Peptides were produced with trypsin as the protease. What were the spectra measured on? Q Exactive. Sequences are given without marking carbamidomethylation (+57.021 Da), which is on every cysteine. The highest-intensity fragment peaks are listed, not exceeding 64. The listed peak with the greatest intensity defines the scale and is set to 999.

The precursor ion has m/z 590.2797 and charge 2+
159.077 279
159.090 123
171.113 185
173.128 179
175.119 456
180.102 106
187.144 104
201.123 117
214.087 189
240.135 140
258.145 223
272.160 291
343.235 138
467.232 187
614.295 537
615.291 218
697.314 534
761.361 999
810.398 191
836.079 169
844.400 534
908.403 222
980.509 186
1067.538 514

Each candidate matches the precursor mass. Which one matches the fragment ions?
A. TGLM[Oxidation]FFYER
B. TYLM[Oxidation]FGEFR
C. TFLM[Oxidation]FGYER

Answer: A, TGLM[Oxidation]FFYER.

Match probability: 0.99
Annotation: b2 159.08, internal GL 171.11, y1 175.12, b3 272.16, y3 467.23, y4 614.30, y5 761.36, y6-CH4SO 844.40, y6 908.40